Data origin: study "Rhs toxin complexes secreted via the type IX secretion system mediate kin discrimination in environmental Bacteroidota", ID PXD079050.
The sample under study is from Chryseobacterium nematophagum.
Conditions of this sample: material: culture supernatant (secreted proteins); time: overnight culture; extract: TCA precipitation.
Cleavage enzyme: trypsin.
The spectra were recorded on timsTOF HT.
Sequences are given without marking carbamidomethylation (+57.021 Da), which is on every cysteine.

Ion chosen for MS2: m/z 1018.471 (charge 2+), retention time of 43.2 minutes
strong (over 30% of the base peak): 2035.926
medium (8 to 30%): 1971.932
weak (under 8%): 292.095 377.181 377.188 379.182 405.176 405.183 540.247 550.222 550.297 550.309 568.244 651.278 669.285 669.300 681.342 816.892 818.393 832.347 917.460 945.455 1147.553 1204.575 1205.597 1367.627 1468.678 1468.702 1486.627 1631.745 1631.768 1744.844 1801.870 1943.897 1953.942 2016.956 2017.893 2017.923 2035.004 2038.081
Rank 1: M[+15.9949]SGIYTYGETVHMFVER
Confidence: 0.99
Close rivals: none in contention
Monoisotopic mass: 2034.9179 Da
Cleavages seen: 11 of 16
Peaks accounted for: 2035.926: parent, 1204.575: y10, 818.393: y6, 1801.870: y15, 568.244: b5, 540.247: a5, 405.183: b4, 1631.745: y13, 550.297: y4, 377.181: a4, 681.342: y5, 832.347: b7, 669.285: b6, 1367.627: y11, 669.300: b12-18^2, 651.278: b6-18, 1468.678: y12, 1147.553: y9, 917.460: y7, 292.095: b3, 1744.844: y14, 1486.627: b13